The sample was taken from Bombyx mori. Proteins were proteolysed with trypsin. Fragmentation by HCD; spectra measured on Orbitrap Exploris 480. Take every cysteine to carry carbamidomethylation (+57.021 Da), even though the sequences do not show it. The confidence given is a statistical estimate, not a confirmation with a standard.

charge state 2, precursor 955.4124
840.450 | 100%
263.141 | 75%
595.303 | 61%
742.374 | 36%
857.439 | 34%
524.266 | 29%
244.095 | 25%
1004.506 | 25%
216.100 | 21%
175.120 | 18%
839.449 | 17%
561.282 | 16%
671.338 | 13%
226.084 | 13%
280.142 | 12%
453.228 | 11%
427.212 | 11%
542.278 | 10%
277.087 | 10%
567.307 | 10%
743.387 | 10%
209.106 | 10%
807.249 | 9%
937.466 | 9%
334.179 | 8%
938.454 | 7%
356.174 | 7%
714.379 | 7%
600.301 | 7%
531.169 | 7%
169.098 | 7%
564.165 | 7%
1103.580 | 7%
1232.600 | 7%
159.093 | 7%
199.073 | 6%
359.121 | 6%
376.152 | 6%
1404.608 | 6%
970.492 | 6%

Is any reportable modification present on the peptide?
Yep: oxidation on M6.

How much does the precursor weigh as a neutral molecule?
It is 1908.810 Da, since (m/z − 1.00728) × 2 gives that value.

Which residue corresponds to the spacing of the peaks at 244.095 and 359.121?
Taking the difference yields 115.026, in agreement with aspartate (D), residue mass 115.027.

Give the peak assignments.
ion	m/z
y2	263.141
y3	334.179
y5	542.278
y8	857.439
y9	1004.506
y10	1103.580
y11	1232.600
b2	244.095
b3	359.121
b5	531.169
b7	807.249
b2-H2O	226.084
a2	216.100
int HAA	280.142
int AFH	356.174
int AFHA	427.212
int PAFH	453.228
int PAFHA	524.266
int PAFHAA	595.303

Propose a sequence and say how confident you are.
NEDGDM[+15.9949]EVFPAFHAAPF
Estimated confidence: near certain

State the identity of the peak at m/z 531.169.
m/z 531.169 represents b5, namely the first 5 residues (NEDGD), charge 1+.